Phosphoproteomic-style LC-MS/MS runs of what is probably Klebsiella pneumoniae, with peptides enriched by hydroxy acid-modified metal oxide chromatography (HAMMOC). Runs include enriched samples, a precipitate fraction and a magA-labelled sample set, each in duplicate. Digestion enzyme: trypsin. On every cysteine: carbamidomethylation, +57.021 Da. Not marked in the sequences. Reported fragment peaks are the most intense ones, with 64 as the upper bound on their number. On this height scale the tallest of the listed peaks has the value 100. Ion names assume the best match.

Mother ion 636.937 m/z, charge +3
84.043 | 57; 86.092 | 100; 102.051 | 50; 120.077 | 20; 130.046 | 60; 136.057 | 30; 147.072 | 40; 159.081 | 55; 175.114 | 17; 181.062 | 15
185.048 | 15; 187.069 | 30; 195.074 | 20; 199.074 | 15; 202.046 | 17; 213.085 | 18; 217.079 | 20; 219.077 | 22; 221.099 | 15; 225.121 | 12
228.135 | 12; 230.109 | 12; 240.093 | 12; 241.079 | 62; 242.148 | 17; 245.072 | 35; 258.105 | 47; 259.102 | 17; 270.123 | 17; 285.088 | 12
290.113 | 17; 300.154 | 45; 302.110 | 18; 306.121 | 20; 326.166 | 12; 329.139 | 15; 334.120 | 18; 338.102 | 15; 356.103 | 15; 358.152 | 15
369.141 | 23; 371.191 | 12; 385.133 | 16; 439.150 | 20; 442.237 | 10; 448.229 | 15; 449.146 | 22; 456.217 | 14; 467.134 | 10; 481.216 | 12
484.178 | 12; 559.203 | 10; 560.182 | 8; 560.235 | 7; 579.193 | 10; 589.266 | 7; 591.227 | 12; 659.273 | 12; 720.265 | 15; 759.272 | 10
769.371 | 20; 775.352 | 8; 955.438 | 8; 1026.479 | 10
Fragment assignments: y1-NH3+ = 130.046; imm E-H2O = 84.043; a2+ = 159.081; y2-H2O+ = 258.105; b3+ = 300.154; y1+ = 147.072; b2+ = 187.069; int M[+15.9949]WD = 449.146; y2-NH3+ = 259.102; int AAM[+15.9949] = 290.113; b4+ = 371.191; b5+ = 442.237; y6-H2O+ = 759.272; b7+ = 775.352; b6+ = 589.266
Putative IDs:
1. DAIAAM[+15.9949]WDELQEEDEQ: 90%
PTMs: oxidation on M6
Chemical formula: C79H117N19O34S
Matched intensity: 32%
Bonds covered: 7 of 15
Measured neutral mass: 1907.789 Da